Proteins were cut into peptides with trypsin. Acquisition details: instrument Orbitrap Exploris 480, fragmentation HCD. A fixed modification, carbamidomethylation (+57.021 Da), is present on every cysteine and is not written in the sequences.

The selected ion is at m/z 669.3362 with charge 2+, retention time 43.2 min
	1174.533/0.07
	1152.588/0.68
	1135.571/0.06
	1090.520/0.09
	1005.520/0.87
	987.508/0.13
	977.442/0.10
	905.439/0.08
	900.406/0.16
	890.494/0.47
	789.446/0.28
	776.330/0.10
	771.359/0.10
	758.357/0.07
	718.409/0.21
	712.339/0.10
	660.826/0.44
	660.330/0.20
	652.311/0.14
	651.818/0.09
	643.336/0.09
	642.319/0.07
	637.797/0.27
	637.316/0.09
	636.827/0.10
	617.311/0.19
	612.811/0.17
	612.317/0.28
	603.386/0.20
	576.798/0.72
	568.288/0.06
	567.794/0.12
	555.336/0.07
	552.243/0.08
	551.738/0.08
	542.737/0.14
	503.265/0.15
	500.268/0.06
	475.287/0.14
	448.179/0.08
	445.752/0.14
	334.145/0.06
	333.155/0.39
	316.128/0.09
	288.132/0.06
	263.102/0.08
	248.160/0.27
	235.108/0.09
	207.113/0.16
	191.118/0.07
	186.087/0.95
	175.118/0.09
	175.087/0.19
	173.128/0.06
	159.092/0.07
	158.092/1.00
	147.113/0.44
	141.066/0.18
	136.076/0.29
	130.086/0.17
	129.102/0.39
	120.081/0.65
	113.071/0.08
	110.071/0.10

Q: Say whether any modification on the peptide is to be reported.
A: Modifications to report: none.

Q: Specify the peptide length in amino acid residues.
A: 12 amino acid residues.

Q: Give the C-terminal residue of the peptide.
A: Lysine [K].

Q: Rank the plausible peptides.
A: NAFDTADKNLTK (99%)

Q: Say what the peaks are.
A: 158.09 a(2), 186.09 b(2), 1005.52 y(9), 576.80 y(10)^2, 1152.59 y(10), 120.08 imm(F), 890.49 y(8), 147.11 y(1), 660.83 prec-NH3^2, 333.16 b(3), 129.10 y(1)-H2O, 612.32 y(11)^2, 789.45 y(7), 248.16 y(2), 718.41 y(6), 660.33 prec-H2O^2, 603.39 y(5), 130.09 y(1)-NH3, 503.27 y(9)^2, 445.75 y(8)^2, 475.29 y(4), 987.51 y(9)-H2O, 567.79 y(10)-H2O^2, 1090.52 b(10), 235.11 internal-FD-CO, 316.13 b(3)-NH3, 263.10 internal-FD, 448.18 b(4), 1174.53 b(11)-NH3, 1135.57 y(10)-NH3, 568.29 y(10)-NH3^2

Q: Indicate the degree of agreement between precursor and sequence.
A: The calculated m/z equals 669.3384; accordingly, the error equals -3.3 ppm.

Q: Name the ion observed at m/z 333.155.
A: m/z 333.155 is b(3): the first 3 residues (NAF), charge 1+.

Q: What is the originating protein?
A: Exonuclease SbcC (DW712_20745, A0A414L1P1, Bacteroides intestinalis), residues 696 to 707 (not unique: other genes encoding it, 4).

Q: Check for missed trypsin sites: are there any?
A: 1, located after K8.